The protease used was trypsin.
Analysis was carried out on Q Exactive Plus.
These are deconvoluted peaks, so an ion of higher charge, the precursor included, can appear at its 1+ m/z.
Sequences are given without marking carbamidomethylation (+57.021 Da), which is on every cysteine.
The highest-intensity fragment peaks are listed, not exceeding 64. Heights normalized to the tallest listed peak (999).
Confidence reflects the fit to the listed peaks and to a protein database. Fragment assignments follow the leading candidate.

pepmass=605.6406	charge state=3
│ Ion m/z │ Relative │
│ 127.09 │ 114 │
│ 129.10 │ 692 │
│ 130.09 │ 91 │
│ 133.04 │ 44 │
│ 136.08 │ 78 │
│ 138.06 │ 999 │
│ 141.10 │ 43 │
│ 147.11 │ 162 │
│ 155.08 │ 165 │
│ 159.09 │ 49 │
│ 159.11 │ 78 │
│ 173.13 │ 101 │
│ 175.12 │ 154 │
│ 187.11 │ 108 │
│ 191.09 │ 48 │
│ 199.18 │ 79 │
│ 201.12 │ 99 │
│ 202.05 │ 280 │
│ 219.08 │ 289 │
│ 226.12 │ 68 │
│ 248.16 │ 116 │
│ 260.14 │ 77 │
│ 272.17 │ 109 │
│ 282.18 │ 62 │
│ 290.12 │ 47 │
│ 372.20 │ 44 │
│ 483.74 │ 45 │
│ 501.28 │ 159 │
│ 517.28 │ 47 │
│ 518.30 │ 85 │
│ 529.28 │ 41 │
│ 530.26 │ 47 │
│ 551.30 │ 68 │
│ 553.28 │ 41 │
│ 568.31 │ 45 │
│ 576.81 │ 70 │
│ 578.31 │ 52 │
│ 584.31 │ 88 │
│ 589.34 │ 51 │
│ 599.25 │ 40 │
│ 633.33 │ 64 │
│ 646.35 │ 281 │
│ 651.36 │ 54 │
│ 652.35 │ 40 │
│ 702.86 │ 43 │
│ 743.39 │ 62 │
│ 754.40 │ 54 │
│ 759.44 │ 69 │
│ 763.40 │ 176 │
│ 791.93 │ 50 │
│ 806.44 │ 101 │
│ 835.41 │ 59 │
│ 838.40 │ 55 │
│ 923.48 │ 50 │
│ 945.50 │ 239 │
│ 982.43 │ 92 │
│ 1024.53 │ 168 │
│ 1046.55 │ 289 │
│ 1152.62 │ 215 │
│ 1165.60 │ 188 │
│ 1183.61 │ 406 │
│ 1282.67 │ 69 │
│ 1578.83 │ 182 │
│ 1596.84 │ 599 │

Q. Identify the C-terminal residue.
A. The residue is lysine (K).

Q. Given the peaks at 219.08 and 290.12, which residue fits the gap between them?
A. Gap of 71.04 observed, consistent with residue mass 71.04 for alanine (A).

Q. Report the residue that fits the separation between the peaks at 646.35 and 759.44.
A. The interval measures 113.09 and matches leucine or isoleucine (L/I), residue mass 113.08.

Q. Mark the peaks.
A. 129.10 [y1-H2O]; 130.09 [y1-NH3]; 147.11 [y1]; 155.08 [b2-CH4SO]; 159.11 [internal SV-CO]; 173.13 [internal VT-CO]; 187.11 [internal SV]; 191.09 [a2]; 201.12 [internal VT]; 219.08 [b2]; 226.12 [b3-CH4SO]; 248.16 [y2]; 290.12 [b3]; 518.30 [y5]; 568.31 [b7-CH4SO]; 584.31 [precursor-CH4SO 3+]; 589.34 [y6]; 633.33 [y13-NH3 2+]; 646.35 [y7]; 754.40 [y16-H2O 2+]; 759.44 [y8]; 763.40 [y16 2+]; 945.50 [y10]; 1046.55 [y11]; 1165.60 [y12-H2O]; 1183.61 [y12]; 1282.67 [y13]; 1578.83 [y17-H2O]; 1596.84 [y17]

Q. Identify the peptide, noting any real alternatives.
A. AM[Oxidation]AGSVVHTGEIGAGNVTK
Posterior probability: 99%